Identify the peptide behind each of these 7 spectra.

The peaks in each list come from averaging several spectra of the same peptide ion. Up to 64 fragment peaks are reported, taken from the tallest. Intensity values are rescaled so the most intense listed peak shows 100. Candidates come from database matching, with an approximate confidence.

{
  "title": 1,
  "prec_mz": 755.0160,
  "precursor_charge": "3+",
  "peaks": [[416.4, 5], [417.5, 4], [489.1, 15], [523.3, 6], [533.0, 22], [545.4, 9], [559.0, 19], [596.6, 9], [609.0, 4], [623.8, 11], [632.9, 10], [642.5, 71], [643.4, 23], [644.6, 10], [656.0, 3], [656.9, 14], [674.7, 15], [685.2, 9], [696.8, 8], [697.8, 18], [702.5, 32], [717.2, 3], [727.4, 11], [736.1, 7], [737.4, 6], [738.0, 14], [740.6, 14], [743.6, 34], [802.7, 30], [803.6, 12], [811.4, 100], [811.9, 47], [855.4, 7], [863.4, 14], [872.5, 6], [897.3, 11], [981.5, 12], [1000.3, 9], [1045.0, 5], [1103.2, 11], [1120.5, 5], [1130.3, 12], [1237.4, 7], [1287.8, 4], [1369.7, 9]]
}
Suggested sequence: RPSPSAEHNSAEENDPELQR
Certainty: high, 90%
Lower-ranked matches: nothing close
Formula: C91H143N31O37
Matched peaks:
- y3+, 416.4
- b9++, 489.1
- b10-H2O++, 523.3
- y4+, 545.4
- b11-H2O++, 559.0
- y5+, 642.5
- y5+ isotope, 643.4
- b13++, 696.8
- b15-H2O++ or b15-NH3++, 802.7
- b15++, 811.4
- y8+, 1000.3
- y11+, 1287.8

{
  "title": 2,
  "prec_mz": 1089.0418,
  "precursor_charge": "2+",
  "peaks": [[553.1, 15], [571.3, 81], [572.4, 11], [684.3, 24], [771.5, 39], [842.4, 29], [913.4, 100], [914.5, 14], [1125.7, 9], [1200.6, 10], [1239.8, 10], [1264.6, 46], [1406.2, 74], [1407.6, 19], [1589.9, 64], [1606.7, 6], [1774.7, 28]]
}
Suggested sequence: M[Oxidation]AVAEC[Carbamidomethyl]IM[Oxidation]NLVAASIPALDR
Certainty: high, 90%
Lower-ranked matches: nothing close
Formula: C91H157N25O30S3
Matched peaks:
- y5-H2O+, 553.1
- y5+, 571.3
- y5+ isotope, 572.4
- y6+, 684.3
- y7+, 771.5
- y8+, 842.4
- y9+, 913.4
- y9+ isotope, 914.5
- y11+, 1125.7
- y12+, 1239.8
- b11+, 1264.6
- b15+, 1606.7
- b17+, 1774.7

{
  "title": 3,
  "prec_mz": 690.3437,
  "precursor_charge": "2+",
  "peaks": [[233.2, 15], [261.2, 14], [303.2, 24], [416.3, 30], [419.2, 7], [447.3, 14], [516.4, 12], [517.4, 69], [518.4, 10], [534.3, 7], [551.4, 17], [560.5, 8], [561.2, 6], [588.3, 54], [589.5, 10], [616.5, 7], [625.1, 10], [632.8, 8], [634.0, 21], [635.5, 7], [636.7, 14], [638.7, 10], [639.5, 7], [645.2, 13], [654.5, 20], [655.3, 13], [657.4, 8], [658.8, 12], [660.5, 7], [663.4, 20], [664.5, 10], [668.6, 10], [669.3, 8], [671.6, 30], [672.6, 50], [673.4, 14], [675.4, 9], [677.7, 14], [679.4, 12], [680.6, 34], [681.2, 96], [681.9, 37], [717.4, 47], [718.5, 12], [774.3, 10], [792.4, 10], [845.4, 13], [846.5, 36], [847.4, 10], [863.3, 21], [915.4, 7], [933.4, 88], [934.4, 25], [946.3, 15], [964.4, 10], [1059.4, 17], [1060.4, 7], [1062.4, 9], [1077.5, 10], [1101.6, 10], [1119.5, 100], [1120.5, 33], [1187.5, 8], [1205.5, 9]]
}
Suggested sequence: LFGESEEATIQR
Certainty: very high, 99%
Lower-ranked matches: nothing close
Formula: C59H94N16O22
Matched peaks:
- a2+, 233.2
- b2+, 261.2
- y2+, 303.2
- y3+, 416.3
- a4+, 419.2
- b4+, 447.3
- b5-H2O+, 516.4
- y4+, 517.4
- y4+ isotope, 518.4
- b5+, 534.3
- y10++, 560.5
- y5+, 588.3
- y11++, 634.0
- a6+, 635.5
- b6-H2O+, 645.2
- b6+, 663.4
- b6+ isotope, 664.5
- prec-H2O++, 681.2
- y6+, 717.4
- y6+ isotope, 718.5
- b7-H2O+, 774.3
- b7+, 792.4
- b8-H2O+, 845.4
- y7+, 846.5
- y7+ isotope, 847.4
- b8+, 863.3
- y8-H2O+, 915.4
- y8+, 933.4
- y8+ isotope, 934.4
- b9-H2O+, 946.3
- b9+, 964.4
- b10-H2O+, 1059.4
- b10-H2O+ isotope, 1060.4
- y9+, 1062.4
- b10+, 1077.5
- y10-H2O+, 1101.6
- y10+, 1119.5
- y10+ isotope, 1120.5
- b11-H2O+, 1187.5
- b11+, 1205.5

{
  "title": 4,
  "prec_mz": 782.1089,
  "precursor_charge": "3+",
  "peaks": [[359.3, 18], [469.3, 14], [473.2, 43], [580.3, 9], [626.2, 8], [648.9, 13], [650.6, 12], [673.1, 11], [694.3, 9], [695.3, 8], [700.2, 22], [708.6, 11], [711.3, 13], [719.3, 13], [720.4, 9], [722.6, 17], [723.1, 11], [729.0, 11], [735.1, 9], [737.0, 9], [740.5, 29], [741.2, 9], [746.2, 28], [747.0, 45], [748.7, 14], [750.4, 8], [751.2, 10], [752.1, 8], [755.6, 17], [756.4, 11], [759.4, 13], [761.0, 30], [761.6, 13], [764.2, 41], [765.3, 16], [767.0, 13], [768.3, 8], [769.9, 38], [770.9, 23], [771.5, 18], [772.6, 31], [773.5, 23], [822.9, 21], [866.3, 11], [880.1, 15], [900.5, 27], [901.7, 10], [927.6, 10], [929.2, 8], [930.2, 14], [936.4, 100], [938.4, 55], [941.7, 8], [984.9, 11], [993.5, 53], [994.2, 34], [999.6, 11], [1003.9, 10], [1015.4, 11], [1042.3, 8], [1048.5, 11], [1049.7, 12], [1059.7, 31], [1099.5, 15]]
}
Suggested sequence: LILEPGKPLSPSLVEANLNPDK
Certainty: very high, 99%
Lower-ranked matches: nothing close
Formula: C106H178N26O33
Matched peaks:
- y3+, 359.3
- b4+, 469.3
- y4+, 473.2
- y18+++, 626.2
- y12++, 648.9
- y6+, 700.2
- b14++, 723.1
- y7+, 771.5
- b16++, 822.9
- b17++, 880.1
- y8+, 900.5
- b18++, 936.4
- y18++, 938.4
- b19++, 993.5
- y9+, 999.6
- b20++, 1042.3
- b10+, 1048.5
- y20++, 1059.7

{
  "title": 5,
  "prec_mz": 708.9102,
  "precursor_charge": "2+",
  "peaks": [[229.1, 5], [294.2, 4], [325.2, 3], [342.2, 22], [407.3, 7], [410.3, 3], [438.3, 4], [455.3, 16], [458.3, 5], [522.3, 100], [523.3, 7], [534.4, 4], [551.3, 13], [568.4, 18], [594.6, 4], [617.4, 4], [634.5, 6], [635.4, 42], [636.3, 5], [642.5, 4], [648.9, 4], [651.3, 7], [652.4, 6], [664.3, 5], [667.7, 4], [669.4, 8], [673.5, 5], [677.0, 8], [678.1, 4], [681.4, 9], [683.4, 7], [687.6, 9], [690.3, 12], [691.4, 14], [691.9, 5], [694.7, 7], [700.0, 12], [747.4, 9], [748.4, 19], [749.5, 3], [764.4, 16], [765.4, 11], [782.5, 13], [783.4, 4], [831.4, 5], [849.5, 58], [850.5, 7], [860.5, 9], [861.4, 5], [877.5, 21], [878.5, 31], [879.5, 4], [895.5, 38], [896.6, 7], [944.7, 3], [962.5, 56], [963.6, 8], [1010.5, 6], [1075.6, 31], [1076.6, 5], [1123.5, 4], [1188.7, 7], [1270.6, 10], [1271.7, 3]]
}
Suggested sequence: NNLLITILDLM[Oxidation]K
Certainty: very high, 99%
Lower-ranked matches: nothing close
Formula: C63H113N15O19S
Matched peaks:
- b2+, 229.1
- y2+, 294.2
- b3-NH3+, 325.2
- b3+, 342.2
- y3+, 407.3
- b4-NH3+, 438.3
- b4+, 455.3
- y4+, 522.3
- y4+ isotope, 523.3
- b5-NH3+, 551.3
- b5+, 568.4
- y5-H2O+, 617.4
- y5+, 635.4
- y5+ isotope, 636.3
- b6+, 669.4
- prec-H2O++, 700.0
- y6+, 748.4
- y6+ isotope, 749.5
- b7-H2O+, 764.4
- b7+, 782.5
- b7+ isotope, 783.4
- y7-H2O+, 831.4
- y7+, 849.5
- y7+ isotope, 850.5
- b8-H2O+, 877.5
- b8-NH3+, 878.5
- b8-NH3+ isotope, 879.5
- b8+, 895.5
- b8+ isotope, 896.6
- y8-H2O+, 944.7
- y8+, 962.5
- y8+ isotope, 963.6
- b9+, 1010.5
- y9+, 1075.6
- y9+ isotope, 1076.6
- y10+, 1188.7
- b11+, 1270.6
- b11+ isotope, 1271.7

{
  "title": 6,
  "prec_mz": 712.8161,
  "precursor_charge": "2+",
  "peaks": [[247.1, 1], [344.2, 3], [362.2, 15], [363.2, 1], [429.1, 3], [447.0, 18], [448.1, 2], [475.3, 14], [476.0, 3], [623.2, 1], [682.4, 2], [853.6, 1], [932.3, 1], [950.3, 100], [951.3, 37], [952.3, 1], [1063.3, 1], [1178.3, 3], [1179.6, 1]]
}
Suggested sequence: MDDIPETDDVFK
Certainty: high, 90%
Lower-ranked matches: nothing close
Formula: C61H93N13O24S
Matched peaks:
- b2+, 247.1
- b3-H2O+, 344.2
- b3+, 362.2
- b3+ isotope, 363.2
- a4+, 447.0
- b4+, 475.3
- y8++, 476.0
- y5+, 623.2
- y8+, 950.3
- y8+ isotope, 951.3
- y10+, 1178.3

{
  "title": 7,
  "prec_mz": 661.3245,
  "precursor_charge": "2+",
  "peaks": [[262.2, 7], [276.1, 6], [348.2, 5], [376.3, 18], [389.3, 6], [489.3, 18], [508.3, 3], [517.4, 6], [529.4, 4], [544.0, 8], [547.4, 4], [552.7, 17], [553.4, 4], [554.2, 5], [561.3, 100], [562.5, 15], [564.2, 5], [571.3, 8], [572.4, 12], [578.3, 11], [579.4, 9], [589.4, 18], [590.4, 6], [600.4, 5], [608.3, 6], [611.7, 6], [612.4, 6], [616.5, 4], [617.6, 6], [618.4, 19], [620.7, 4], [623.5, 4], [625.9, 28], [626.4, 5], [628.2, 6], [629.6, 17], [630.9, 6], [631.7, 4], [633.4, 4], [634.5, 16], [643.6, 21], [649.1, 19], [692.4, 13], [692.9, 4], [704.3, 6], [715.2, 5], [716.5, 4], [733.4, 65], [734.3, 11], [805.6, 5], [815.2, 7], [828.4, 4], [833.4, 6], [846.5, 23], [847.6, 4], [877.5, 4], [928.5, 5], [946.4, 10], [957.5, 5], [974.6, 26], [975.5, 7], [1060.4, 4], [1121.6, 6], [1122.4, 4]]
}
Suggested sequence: SIM[Oxidation]QLDELNSR
Certainty: very high, 99%
Lower-ranked matches: nothing close
Formula: C53H92N16O21S
Matched peaks:
- y2+, 262.2
- b3+, 348.2
- y3+, 376.3
- y4+, 489.3
- y9++, 561.3
- b5-H2O+, 571.3
- b5-NH3+, 572.4
- b5+, 589.4
- b5+ isotope, 590.4
- y5-H2O+, 600.4
- y5+, 618.4
- b6+, 704.3
- y6+, 733.4
- y6+ isotope, 734.3
- y7-H2O+, 828.4
- b7+, 833.4
- y7+, 846.5
- y7+ isotope, 847.6
- b8-H2O+, 928.5
- b8+, 946.4
- y8-NH3+, 957.5
- y8+, 974.6
- y8+ isotope, 975.5
- y9+, 1121.6
- y9+ isotope, 1122.4

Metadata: Taxon: Schizosaccharomyces pombe. Which fragmentation method? CID. Fragment m/z values are accurate only to about 0.5.